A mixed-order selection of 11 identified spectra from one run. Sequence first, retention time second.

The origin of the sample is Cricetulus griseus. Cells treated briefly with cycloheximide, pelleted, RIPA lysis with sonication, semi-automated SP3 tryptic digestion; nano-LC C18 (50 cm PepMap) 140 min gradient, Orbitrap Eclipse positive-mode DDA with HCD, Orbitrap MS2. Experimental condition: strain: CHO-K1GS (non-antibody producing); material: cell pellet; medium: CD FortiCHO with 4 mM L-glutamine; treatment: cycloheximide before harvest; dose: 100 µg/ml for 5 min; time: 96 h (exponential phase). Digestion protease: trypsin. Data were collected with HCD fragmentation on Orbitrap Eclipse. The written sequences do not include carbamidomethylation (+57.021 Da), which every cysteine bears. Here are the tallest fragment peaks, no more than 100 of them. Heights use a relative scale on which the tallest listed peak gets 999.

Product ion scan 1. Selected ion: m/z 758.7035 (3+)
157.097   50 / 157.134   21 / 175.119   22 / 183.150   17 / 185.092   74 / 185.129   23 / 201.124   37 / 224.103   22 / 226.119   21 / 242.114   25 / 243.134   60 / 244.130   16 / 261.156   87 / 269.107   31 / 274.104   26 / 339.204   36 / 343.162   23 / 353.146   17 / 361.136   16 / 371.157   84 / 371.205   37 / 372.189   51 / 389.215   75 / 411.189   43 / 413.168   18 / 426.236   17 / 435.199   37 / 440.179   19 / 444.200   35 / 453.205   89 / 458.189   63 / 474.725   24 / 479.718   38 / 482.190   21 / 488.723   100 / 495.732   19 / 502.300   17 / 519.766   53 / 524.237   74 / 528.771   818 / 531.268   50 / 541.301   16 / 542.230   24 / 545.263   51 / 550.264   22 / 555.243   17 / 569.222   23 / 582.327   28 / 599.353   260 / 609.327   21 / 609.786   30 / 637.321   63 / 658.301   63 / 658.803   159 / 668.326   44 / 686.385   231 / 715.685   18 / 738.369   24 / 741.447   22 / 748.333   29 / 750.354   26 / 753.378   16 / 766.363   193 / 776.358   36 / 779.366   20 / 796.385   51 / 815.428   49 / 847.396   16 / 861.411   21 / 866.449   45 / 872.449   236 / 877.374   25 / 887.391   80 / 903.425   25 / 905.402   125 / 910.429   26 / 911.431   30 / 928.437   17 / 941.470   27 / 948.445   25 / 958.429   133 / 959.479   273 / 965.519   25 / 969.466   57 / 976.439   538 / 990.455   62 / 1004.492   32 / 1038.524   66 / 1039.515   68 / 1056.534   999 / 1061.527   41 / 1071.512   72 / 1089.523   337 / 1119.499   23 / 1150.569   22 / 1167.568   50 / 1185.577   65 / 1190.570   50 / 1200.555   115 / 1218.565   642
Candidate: EVSHPPEEALEPSGESPIQNK, very strong
Interpreted peaks:
157.10: PS-CO internal
157.13: AL-CO internal
185.09: PS internal
185.13: AL internal
201.12: a2+
224.10: PSG-H2O internal
242.11: PSG internal
243.13: LE internal
244.13: y2-NH3+
261.16: y2+
274.10: SGE internal
339.20: PIQ internal
361.14: SGES internal
371.16: EPSG internal
371.21: y3-H2O+
372.19: y3-NH3+
389.22: y3+
426.24: SPIQ internal
435.20: b4-H2O+
444.20: b8-H2O++
458.19: PSGES internal
479.72: b9-H2O++
488.72: b9++
502.30: y4+
519.77: y10-H2O++
524.24: PPEEA internal
528.77: y10++
545.26: b10++
550.26: b5+
555.24: PSGESP internal
582.33: y5-NH3+
599.35: y5+
609.79: b11++
637.32: PPEEAL internal
686.39: y6+
715.69: y20+++
776.36: b7+
815.43: y7+
872.45: y8+
887.39: b8-H2O+
905.40: b8+
941.47: y9-H2O+
948.45: a9+
958.43: b9-H2O+
959.48: y9+
976.44: b9+
1038.52: y10-H2O+
1039.52: y10-NH3+
1056.53: y10+
1061.53: a10+
1071.51: b10-H2O+
1089.52: b10+
1167.57: y11-H2O+
1185.58: y11+
1190.57: a11+
1200.56: b11-H2O+
1218.57: b11+
RT: 45.5 min

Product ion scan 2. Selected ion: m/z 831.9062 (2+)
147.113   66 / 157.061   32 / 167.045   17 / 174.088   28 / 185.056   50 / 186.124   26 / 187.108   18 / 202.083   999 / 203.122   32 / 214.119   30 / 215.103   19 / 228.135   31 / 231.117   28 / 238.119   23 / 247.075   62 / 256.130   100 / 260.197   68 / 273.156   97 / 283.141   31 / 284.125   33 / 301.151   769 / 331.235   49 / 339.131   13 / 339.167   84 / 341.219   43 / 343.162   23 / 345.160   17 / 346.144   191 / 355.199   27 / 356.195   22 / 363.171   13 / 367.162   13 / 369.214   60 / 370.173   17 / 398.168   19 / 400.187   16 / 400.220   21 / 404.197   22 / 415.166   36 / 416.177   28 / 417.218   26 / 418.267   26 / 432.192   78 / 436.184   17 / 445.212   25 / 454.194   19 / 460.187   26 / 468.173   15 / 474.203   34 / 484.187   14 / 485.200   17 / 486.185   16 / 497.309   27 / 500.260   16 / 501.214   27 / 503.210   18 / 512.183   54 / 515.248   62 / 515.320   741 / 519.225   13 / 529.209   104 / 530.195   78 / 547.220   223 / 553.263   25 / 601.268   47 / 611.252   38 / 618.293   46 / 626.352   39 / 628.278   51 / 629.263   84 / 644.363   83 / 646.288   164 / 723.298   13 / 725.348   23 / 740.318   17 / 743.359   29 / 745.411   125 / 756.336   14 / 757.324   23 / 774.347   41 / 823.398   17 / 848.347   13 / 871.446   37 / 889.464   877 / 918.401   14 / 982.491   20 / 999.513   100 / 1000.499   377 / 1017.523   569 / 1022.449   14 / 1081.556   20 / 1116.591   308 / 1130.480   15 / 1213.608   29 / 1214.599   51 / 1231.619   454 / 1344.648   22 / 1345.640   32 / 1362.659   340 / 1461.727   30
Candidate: SNVMDVQGSTEPSAIK, very strong
Interpreted peaks:
147.11: y1+
174.09: a2+
185.06: b2-NH3+
186.12: NV-CO internal
187.11: DV-CO internal
202.08: b2+
203.12: VM-CO internal
214.12: NV internal
215.10: DV internal
228.14: VQ internal
231.12: VM internal
238.12: PSA-H2O internal
247.08: MD internal
256.13: PSA internal
260.20: y2+
273.16: a3+
283.14: b3-H2O+
284.13: b3-NH3+
301.15: b3+
331.24: y3+
343.16: DVQ internal
345.16: NVM internal
346.14: VMD internal
369.21: PSAI internal
404.20: a4+
415.17: b4-NH3+
418.27: y4+
432.19: b4+
445.21: VMDV internal
460.19: NVMD internal
474.20: MDVQ internal
497.31: y5-H2O+
500.26: y10-H2O++
515.32: y5+
519.23: a5+
529.21: b5-H2O+
530.20: b5-NH3+
547.22: b5+
618.29: a6+
626.35: y6-H2O+
628.28: b6-H2O+
629.26: b6-NH3+
644.36: y6+
646.29: b6+
745.41: y7+
756.34: b7-H2O+
757.32: b7-NH3+
774.35: b7+
823.40: precursor-NH3++
871.45: y9-H2O+
889.46: y9+
918.40: b9+
999.51: y10-H2O+
1000.50: y10-NH3+
1017.52: y10+
1116.59: y11+
1130.48: b11-H2O+
1213.61: y12-H2O+
1214.60: y12-NH3+
1231.62: y12+
1344.65: y13-H2O+
1345.64: y13-NH3+
1362.66: y13+
1461.73: y14+
RT: 47.5 min

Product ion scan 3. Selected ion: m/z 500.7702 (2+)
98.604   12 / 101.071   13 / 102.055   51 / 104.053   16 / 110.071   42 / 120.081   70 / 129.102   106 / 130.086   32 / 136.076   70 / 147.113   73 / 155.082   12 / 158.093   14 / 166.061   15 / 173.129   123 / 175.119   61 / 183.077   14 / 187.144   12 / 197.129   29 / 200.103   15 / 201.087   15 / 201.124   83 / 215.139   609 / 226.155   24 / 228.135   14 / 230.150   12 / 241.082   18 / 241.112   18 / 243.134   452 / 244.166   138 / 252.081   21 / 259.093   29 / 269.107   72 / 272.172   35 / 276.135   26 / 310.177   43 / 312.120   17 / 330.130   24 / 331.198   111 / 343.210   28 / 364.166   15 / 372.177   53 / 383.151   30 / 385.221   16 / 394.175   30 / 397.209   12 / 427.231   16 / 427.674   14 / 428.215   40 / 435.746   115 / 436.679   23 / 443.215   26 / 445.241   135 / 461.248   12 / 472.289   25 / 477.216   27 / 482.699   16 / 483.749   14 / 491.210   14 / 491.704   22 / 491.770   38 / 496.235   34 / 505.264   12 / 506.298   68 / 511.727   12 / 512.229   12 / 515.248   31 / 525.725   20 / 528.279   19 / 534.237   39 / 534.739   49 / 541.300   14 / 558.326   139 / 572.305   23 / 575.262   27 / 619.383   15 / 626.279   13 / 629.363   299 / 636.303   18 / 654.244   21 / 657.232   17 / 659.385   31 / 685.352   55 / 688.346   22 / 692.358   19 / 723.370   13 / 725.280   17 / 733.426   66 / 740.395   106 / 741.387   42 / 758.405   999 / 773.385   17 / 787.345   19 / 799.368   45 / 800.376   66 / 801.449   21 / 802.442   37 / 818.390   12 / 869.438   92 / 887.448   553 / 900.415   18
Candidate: IEEALNSPK, very strong
Interpreted peaks:
102.06: immonium E
129.10: y1-H2O+
130.09: y1-NH3+
147.11: y1+
183.08: EA-H2O internal
201.09: EA internal
215.14: a2+
226.16: y2-H2O+
228.14: LN internal
241.08: EE-H2O internal
243.13: b2+
244.17: y2+
259.09: EE internal
312.12: EEA-H2O internal
330.13: EEA internal
331.20: y3+
372.18: b3+
427.23: y4-H2O+
428.22: y4-NH3+
443.22: b4+
445.24: y4+
491.77: precursor-H2O++
541.30: y5-NH3+
558.33: y5+
629.36: y6+
740.40: y7-H2O+
758.41: y7+
869.44: y8-H2O+
887.45: y8+
RT: 26.7 min

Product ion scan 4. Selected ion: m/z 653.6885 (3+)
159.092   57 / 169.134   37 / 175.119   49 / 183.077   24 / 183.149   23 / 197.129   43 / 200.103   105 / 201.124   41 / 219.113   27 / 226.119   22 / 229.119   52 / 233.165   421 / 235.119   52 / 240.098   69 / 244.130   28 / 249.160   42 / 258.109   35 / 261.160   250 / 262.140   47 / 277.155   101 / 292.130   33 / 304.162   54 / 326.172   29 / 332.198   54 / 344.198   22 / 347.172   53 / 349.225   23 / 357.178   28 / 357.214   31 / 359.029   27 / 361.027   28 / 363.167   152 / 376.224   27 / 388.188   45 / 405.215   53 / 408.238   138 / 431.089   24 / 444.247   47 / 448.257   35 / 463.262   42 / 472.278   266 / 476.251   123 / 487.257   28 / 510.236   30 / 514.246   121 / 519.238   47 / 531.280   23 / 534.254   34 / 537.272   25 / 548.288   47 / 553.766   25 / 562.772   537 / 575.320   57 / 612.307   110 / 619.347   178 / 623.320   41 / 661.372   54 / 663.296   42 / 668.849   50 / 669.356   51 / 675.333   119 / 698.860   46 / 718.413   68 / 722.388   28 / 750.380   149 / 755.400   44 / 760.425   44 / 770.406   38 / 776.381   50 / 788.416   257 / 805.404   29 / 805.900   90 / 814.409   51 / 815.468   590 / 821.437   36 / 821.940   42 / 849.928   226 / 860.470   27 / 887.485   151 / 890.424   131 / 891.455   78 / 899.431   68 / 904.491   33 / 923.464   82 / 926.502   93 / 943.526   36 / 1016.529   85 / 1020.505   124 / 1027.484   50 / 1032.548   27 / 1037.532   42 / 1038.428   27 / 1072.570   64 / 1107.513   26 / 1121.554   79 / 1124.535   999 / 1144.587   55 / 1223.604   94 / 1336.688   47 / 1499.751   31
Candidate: DKISSSGIVEQPVFPIDK, very strong
Interpreted peaks:
226.12: b2-H2O+
244.13: b2+
262.14: y2+
326.17: PID internal
344.20: PVF internal
357.18: VEQ internal
357.21: b3+
408.24: y7++
444.25: b4+
463.26: y8-H2O++
472.28: y4+
531.28: b5+
619.35: y5+
675.33: b7+
718.41: y6+
760.43: a8+
770.41: b8-H2O+
788.42: b8+
815.47: y7+
887.49: b9+
926.50: y8-NH3+
943.53: y8+
1016.53: b10+
1072.57: y9+
1144.59: b11+
Likely interfering peptide: IFAQYLVPHNLETEER/3 at m/z 653.67, with y1+ 175.12, b2+ 261.16, y2+ 304.16, b3+ 332.20, y4+ 534.25, b5+ 623.32, y5+ 663.30, y6+ 776.38, y7+ 890.42, y8+ 1027.48, y9+ 1124.54, y10+ 1223.60, y11+ 1336.69, y12+ 1499.75
RT: 69.8 min

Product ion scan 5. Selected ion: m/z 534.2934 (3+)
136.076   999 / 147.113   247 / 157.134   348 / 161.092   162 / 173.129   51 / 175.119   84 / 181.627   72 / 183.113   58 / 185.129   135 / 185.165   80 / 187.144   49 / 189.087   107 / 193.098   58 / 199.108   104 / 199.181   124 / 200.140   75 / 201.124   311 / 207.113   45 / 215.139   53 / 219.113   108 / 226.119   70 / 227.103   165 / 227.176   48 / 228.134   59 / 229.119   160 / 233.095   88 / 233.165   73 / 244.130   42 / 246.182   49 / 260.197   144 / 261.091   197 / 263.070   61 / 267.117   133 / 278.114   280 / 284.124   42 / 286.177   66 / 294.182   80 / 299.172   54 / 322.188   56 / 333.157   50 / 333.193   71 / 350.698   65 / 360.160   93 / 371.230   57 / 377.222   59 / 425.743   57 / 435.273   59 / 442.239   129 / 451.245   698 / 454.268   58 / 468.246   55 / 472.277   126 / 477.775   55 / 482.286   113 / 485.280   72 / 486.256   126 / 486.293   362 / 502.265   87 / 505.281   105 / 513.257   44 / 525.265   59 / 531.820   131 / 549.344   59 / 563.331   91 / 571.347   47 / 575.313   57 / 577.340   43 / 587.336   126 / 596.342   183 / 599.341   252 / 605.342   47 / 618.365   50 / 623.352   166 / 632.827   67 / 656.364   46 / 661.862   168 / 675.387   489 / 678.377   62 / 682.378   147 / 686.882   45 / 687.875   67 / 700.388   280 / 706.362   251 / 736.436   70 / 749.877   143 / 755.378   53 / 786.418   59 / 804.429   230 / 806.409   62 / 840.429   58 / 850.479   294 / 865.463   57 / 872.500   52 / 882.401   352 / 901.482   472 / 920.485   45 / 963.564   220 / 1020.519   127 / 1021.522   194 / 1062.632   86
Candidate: DLKEITPEGLQMVK, very strong
Interpreted peaks:
147.11: y1+
201.12: a2+
229.12: b2+
246.18: y2+
284.12: PEG internal
299.17: GLQ internal
350.70: b6++
371.23: LKE internal
377.22: y3+
442.24: y8-H2O++
451.25: y8++
468.25: b4-H2O+
472.28: KEIT internal
486.26: b4+
505.28: y4+
525.27: PEGLQ internal
571.35: a5+
599.34: b5+
618.37: y5+
675.39: y6+
682.38: b6-H2O+
686.88: y12++
700.39: b6+
786.42: y7-H2O+
804.43: y7+
901.48: y8+
RT: 67.5 min

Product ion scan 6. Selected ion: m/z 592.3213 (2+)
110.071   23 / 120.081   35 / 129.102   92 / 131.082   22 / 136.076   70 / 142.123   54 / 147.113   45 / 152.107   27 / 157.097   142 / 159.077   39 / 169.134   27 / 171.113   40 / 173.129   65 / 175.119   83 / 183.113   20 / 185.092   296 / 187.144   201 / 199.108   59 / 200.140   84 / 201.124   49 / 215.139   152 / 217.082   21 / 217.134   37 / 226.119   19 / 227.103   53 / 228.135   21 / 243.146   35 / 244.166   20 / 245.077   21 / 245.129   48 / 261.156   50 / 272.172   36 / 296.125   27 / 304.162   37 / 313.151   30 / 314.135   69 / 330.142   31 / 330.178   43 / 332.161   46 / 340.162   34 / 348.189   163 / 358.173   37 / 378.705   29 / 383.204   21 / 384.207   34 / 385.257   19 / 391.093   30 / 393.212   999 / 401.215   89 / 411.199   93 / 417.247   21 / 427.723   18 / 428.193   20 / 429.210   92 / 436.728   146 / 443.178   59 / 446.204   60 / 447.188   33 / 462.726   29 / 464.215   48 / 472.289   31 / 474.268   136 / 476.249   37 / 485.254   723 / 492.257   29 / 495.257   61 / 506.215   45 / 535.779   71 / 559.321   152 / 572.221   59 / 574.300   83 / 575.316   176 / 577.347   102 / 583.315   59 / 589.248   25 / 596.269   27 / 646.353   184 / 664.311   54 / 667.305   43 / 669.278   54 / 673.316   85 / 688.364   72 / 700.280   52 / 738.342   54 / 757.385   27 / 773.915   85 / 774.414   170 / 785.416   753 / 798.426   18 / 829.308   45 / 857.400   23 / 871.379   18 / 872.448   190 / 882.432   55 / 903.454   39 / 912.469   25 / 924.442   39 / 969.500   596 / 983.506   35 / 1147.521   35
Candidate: LTPSPESSLPR, very strong
Interpreted peaks:
157.10: PS-CO internal
171.11: TP-CO internal
173.13: SL-CO internal
175.12: y1+
183.11: SL-H2O internal
185.09: PS internal
187.14: a2+
199.11: TP internal
201.12: SL internal
215.14: b2+
217.08: ES internal
227.10: PE internal
272.17: y2+
296.13: SPE-H2O internal
314.14: SPE internal
384.21: y7-H2O++
385.26: y3+
393.21: y7++
427.72: y8-H2O++
436.73: y8++
472.29: y4+
476.25: y9-H2O++
485.25: y9++
535.78: y10++
559.32: y5+
583.32: precursor-H2O++
688.36: y6+
785.42: y7+
872.45: y8+
912.47: b9+
969.50: y9+
RT: 41.1 min

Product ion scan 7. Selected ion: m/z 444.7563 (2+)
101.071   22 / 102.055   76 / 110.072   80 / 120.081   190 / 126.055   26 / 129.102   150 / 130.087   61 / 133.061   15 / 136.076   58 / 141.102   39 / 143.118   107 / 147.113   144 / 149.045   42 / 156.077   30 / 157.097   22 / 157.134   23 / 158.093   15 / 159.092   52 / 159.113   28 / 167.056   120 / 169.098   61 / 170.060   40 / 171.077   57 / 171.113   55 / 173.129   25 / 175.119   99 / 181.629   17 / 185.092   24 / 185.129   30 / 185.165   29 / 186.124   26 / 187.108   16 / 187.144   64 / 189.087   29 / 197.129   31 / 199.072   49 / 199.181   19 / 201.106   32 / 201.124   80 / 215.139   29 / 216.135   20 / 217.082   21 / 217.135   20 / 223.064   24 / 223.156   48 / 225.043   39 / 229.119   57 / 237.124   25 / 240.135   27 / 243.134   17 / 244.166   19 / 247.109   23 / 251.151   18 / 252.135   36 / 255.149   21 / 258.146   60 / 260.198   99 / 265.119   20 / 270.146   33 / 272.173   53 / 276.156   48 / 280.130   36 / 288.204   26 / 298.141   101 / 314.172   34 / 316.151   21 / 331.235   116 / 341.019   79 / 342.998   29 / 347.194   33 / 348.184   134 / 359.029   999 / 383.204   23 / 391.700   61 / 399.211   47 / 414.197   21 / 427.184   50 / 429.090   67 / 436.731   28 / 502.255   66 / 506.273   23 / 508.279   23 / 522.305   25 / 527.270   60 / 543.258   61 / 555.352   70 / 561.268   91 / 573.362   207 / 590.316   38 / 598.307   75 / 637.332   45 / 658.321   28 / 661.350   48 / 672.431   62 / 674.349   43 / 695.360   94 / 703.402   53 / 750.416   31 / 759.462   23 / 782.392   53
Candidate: ESVELALK, very strong
Interpreted peaks:
102.06: a1+
129.10: y1-H2O+
130.09: y1-NH3+
147.11: y1+
189.09: a2+
199.07: b2-H2O+
217.08: b2+
260.20: y2+
298.14: b3-H2O+
316.15: b3+
331.24: y3+
427.18: b4-H2O+
555.35: y5-H2O+
573.36: y5+
672.43: y6+
759.46: y7+
RT: 45.7 min

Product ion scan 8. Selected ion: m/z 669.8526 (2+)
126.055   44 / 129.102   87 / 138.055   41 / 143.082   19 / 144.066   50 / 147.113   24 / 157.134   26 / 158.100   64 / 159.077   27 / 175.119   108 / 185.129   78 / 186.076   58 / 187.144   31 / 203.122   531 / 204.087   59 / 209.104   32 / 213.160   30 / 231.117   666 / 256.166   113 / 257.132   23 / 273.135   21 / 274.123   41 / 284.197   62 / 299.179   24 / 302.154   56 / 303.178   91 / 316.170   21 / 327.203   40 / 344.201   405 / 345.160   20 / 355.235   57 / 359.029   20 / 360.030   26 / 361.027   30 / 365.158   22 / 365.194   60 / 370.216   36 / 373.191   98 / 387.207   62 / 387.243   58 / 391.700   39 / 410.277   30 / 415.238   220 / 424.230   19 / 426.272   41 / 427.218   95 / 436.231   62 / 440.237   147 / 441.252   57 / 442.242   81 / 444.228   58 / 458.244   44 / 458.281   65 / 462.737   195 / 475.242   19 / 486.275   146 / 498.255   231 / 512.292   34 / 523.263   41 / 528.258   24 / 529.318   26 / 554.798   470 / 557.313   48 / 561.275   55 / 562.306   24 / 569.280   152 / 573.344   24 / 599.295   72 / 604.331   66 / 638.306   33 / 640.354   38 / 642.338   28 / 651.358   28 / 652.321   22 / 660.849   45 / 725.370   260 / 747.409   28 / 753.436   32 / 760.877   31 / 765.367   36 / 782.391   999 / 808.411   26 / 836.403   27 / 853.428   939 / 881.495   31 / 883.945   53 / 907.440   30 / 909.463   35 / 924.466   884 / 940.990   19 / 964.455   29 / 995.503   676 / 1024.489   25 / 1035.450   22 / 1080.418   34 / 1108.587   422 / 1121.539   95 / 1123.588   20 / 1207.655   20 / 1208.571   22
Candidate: MVLAAAGGVEHQR, very strong
Interpreted peaks:
143.08: AA internal
157.13: LA-CO internal
175.12: y1+
185.13: LA internal
203.12: a2+
213.16: VL internal
231.12: b2+
256.17: LAA internal
284.20: VLA internal
303.18: y2+
327.20: LAAA internal
344.20: b3+
355.24: VLAA internal
387.24: a4+
391.70: y7++
415.24: b4+
427.22: y8++
440.24: y3+
458.28: a5+
462.74: y9++
486.28: b5+
498.26: y10++
529.32: a6+
554.80: y11++
557.31: b6+
569.28: y4+
604.33: y12++
660.85: precursor-H2O++
725.37: y6+
765.37: y7-NH3+
782.39: y7+
836.40: y8-NH3+
853.43: y8+
907.44: y9-NH3+
924.47: y9+
995.50: y10+
1108.59: y11+
1207.66: y12+
RT: 31.5 min

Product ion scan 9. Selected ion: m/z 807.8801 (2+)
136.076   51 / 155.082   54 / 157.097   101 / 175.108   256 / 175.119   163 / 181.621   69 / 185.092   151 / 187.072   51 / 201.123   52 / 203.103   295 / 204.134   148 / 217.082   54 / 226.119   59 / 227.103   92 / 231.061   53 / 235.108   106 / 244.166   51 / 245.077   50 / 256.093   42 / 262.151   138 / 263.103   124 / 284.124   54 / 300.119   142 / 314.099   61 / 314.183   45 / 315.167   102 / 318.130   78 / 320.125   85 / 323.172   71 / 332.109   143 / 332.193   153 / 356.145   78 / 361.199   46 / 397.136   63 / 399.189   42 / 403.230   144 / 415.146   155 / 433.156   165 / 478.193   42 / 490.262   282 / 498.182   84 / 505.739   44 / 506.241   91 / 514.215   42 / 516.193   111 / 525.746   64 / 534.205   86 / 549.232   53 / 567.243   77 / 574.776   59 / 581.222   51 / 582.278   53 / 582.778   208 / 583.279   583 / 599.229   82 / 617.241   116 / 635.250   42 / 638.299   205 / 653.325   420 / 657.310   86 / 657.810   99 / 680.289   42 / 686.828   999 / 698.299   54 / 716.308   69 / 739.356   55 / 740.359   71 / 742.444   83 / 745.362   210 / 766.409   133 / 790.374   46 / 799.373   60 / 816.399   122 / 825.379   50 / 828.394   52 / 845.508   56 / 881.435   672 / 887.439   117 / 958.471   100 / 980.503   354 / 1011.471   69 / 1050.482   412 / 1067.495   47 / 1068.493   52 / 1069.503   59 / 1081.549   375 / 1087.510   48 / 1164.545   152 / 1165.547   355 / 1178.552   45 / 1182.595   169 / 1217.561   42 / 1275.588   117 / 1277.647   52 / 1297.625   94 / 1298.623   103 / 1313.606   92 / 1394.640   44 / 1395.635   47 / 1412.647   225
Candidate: TTDDTTVDIYSAQGK, very strong
Interpreted peaks:
136.08: immonium Y
175.11: a2+
185.09: b2-H2O+
201.12: TV internal
203.10: b2+
204.13: y2+
217.08: TD internal
231.06: DD internal
300.12: b3-H2O+
314.10: TDD-H2O internal
314.18: y3-H2O+
315.17: y3-NH3+
318.13: b3+
332.11: TDD internal
332.19: y3+
403.23: y4+
415.15: b4-H2O+
433.16: b4+
490.26: y5+
516.19: b5-H2O+
534.21: b5+
617.24: b6-H2O+
635.25: b6+
653.33: y6+
716.31: b7-H2O+
766.41: y7+
881.44: y8+
980.50: y9+
1081.55: y10+
1182.60: y11+
1297.63: y12+
1298.62: y12+ 13C
1394.64: y13-H2O+
1395.64: y13-NH3+
1412.65: y13+
RT: 45.8 min

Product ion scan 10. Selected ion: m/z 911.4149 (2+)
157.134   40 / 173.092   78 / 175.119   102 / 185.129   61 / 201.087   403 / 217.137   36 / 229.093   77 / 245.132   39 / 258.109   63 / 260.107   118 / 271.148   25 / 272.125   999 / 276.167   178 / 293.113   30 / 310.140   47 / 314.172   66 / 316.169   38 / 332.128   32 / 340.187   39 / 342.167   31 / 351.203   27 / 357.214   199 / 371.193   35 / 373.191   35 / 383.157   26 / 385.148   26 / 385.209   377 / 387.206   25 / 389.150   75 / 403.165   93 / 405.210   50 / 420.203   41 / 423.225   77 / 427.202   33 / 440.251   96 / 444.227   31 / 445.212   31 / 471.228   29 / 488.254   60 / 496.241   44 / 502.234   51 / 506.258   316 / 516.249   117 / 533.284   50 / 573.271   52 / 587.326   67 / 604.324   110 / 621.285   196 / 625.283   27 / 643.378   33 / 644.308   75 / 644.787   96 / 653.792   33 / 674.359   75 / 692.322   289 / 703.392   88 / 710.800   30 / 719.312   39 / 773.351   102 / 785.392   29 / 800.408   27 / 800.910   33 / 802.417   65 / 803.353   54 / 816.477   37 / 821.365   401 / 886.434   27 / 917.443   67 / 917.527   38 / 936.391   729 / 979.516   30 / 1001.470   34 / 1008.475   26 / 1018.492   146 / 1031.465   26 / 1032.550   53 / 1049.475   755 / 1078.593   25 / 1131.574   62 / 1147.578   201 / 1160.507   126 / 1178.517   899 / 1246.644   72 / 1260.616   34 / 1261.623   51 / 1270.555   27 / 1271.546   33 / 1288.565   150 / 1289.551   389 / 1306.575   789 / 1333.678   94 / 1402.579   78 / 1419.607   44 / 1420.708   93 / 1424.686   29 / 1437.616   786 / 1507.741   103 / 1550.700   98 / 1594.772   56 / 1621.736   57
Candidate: AEALMQELDEADTETR, very strong
Interpreted peaks:
157.13: AL-CO internal
173.09: a2+
175.12: y1+
185.13: AL internal
201.09: b2+
217.14: LM-CO internal
245.13: LM internal
258.11: QE internal
260.11: MQ internal
272.13: b3+
276.17: y2+
314.17: EAL internal
316.17: ALM internal
357.21: a4+
371.19: QEL internal
373.19: LMQ internal
385.21: b4+
389.15: MQE internal
405.21: y3+
444.23: ALMQ internal
445.21: EALM internal
488.25: a5+
502.23: LMQE internal
506.26: y4+
516.25: b5+
621.29: y5+
644.31: b6+
644.79: y11-H2O++
653.79: y11++
692.32: y6+
710.80: y12-NH3++
719.31: y12++
773.35: b7+
803.35: y7-H2O+
821.37: y7+
886.43: b8+
936.39: y8+
1001.47: b9+
1031.47: y9-H2O+
1049.48: y9+
1160.51: y10-H2O+
1178.52: y10+
1288.57: y11-H2O+
1289.55: y11-NH3+
1306.58: y11+
1419.61: y12-H2O+
1437.62: y12+
1550.70: y13+
1621.74: y14+
Likely interfering peptide: NNSSSSVDDTIVALNMR/2 at m/z 911.94, with b2+ 229.09, y3+ 420.20, y4+ 533.28, y5+ 604.32, y6+ 703.39, y7+ 816.48, y8+ 917.53, y9+ 1032.55, y10+ 1147.58, y11+ 1246.64, y12+ 1333.68, y13+ 1420.71, y14+ 1507.74, y15+ 1594.77
RT: 68.9 min

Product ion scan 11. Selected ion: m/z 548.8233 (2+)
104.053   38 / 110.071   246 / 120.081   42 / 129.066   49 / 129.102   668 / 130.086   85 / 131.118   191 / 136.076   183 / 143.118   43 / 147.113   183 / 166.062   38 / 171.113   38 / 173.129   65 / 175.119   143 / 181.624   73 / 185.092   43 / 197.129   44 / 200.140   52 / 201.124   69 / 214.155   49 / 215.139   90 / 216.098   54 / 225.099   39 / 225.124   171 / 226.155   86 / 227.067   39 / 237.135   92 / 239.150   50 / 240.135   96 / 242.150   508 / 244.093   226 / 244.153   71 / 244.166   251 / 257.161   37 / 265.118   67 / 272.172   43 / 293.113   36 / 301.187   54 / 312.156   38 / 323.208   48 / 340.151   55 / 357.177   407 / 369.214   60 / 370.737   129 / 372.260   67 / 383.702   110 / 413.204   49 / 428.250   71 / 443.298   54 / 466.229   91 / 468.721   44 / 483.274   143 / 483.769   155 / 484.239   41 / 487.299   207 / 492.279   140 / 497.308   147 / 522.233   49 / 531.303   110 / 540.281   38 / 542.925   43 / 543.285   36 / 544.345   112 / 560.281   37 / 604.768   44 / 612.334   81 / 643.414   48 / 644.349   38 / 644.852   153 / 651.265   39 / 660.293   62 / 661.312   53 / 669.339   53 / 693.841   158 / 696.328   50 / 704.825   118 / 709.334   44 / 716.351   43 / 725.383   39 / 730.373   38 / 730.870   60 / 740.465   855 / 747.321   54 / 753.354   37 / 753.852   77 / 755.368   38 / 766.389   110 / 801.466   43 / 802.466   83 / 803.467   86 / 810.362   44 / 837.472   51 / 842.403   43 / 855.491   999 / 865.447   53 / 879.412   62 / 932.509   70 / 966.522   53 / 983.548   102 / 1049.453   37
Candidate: IQDPVTAKPK, very strong
Interpreted peaks:
129.10: y1-H2O+
130.09: y1-NH3+
147.11: y1+
173.13: VT-CO internal
197.13: PV internal
200.14: AK internal
201.12: VT internal
214.16: a2+
216.10: QD-CO internal
225.12: b2-NH3+
226.16: y2-H2O+
242.15: b2+
244.09: QD internal
244.17: y2+
301.19: TAK internal
312.16: DPV internal
340.15: b3-NH3+
357.18: b3+
369.21: PVTA internal
370.74: y7++
372.26: y3+
413.20: DPVT internal
428.25: y8++
443.30: y4+
483.27: y9-H2O++
483.77: y9-NH3++
492.28: y9++
497.31: PVTAK internal
544.35: y5+
643.41: y6+
725.38: b7+
740.47: y7+
855.49: y8+
966.52: y9-NH3+
983.55: y9+
RT: 17.6 min